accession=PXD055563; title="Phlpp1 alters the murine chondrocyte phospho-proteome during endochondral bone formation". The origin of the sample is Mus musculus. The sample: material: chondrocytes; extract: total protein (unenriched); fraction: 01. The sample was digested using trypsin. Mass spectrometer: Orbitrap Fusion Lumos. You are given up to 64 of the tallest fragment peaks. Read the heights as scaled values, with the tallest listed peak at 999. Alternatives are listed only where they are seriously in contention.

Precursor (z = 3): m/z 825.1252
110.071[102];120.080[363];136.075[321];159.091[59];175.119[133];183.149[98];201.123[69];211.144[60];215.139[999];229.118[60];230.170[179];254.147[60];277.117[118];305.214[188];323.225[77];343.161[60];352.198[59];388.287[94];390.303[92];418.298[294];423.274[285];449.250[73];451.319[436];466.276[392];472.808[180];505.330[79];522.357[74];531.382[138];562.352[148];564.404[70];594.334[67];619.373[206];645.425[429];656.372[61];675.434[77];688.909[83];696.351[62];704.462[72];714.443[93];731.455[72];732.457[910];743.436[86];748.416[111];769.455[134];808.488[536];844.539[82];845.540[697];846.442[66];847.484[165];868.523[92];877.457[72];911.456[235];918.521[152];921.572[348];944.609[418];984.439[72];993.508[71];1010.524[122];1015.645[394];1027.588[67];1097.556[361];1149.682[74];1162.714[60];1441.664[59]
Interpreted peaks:
175.119	y1
466.276	y4
594.334	y5
911.456	y8
1010.524	y9
1097.556	y10
418.298	b1
531.382	b2
645.425	b3
808.488	b4
921.572	b5
1149.682	b7
352.198	y3-NH3
449.250	y4-NH3
390.303	a1
343.161	internal LDN
136.075	imm Y
305.214	cleaved tag
Suggested sequence: [+304.2071]-LLNYLLDNLSVSTEQPPPR (99%)
Modified residues: a TMTpro tag on the N-terminus; Elemental formula: C105[13C]7H182N26[15N]2O34; Theoretical neutral mass: 2472.3549 Da; Error: -0.4 ppm; Cleavages seen: 12 of 18; Protein: Isoform 2 of CCR4-NOT transcription complex subunit 6 (Cnot6, Q8K3P5-2); Taxon: Mus musculus; Residues the ladder does not order: L6-D7, N8-L9, S12-E14